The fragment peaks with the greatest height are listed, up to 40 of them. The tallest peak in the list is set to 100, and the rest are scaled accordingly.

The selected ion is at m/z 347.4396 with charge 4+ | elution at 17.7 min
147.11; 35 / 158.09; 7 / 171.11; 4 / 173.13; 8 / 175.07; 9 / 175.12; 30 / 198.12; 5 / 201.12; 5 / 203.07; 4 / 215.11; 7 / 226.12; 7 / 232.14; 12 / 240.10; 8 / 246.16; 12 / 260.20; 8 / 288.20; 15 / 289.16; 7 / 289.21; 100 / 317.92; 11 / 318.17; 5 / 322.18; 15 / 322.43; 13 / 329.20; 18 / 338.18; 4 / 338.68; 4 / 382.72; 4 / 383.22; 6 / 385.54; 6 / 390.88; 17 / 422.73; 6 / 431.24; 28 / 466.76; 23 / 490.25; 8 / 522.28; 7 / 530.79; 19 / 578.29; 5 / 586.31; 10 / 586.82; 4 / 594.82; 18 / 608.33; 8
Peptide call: TPQQAPRPQHAR - very strong, 99%
PTMs: none; Chemical formula: C58H95N23O17; Monoisotopic mass: 1385.7276 Da; Precursor error: +1.2 ppm; Intensity explained: 40%; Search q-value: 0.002; Observed mass: 1385.729 Da; Stretches of unproven order: P8-Q9
Peaks accounted for:
158.09 → y1-NH3
171.11 → a2
175.12 → y1
246.16 → y2
322.18 → y11 4+
322.43 → y11 4+ M+1
382.72 → y6 2+
383.22 → y3
422.73 → y7-NH3 2+
431.24 → y7 2+
466.76 → y8 2+
522.28 → y9-NH3 2+
530.79 → y9 2+
586.31 → y10-NH3 2+
594.82 → y10 2+
608.33 → y5

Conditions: The sample material stems from Bombyx mori. The sample: material: whole animal; time: pupa, day 3 post-pupation; stage: pupa. Protease used: trypsin. Data were collected with HCD fragmentation on Orbitrap Exploris 480.